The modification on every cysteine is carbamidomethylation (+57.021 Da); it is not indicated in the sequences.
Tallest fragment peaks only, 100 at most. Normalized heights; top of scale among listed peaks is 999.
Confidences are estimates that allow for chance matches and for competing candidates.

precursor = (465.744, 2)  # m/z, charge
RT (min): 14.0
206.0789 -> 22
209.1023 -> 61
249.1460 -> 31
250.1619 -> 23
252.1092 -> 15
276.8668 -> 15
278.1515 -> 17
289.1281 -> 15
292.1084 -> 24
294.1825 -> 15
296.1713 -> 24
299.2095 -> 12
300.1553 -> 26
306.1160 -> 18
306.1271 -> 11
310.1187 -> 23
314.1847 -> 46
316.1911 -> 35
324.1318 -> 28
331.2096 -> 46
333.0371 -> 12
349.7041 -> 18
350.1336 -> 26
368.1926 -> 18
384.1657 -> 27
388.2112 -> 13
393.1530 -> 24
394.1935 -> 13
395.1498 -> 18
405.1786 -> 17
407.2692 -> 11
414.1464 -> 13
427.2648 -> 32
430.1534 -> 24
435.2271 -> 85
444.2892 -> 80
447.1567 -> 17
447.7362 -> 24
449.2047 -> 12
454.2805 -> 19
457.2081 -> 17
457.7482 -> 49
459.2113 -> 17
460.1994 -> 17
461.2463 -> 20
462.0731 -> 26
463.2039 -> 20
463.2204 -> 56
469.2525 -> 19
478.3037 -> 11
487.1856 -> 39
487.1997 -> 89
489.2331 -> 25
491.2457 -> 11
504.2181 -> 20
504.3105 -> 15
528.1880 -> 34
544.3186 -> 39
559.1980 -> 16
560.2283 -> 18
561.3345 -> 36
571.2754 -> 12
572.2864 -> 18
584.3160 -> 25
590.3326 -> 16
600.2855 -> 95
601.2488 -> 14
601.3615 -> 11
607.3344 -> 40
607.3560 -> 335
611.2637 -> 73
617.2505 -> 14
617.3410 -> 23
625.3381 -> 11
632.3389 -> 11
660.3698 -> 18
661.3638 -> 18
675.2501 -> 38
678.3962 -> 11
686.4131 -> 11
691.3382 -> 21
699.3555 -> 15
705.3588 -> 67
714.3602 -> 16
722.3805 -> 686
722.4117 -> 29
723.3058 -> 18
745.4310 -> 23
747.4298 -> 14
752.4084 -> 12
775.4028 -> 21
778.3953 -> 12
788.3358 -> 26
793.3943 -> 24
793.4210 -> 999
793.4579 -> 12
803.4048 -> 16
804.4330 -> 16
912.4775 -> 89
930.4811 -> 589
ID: HADYIVGR (99%)
Monoisotopic mass: 929.4719 Da; Bond coverage: 6 of 7; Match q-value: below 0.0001; Source protein: Renal dipeptidase family protein (BruAb2_0572, Q578E5); Residues: 277-284; Protein's organism: Brucella abortus; Residues whose order the peaks leave open: G7-R8
Fragment ions: 331.2096 y3, 444.2892 y4, 607.3560 y5, 722.3805 y6, 793.4210 y7, 209.1023 b2, 324.1318 b3, 487.1997 b4, 600.2855 b5, 699.3555 b6, 314.1847 y3-NH3, 427.2648 y4-NH3, 590.3326 y5-NH3, 705.3588 y6-NH3, 775.4028 y7-H2O, 388.2112 y7-H2O^2, 306.1160 b3-H2O, 572.2864 a5, 930.4811 p, 350.1336 int. ADY, 463.2204 int. ADYI

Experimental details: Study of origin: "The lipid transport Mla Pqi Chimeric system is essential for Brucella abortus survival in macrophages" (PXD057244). The sample was obtained from Brucella abortus. The sample: material: cell lysate; extract: Strep-tag affinity pull-down of MpcA (MagStrep XT beads). Cleavage enzyme: trypsin. Instrument for these spectra: timsTOF Pro.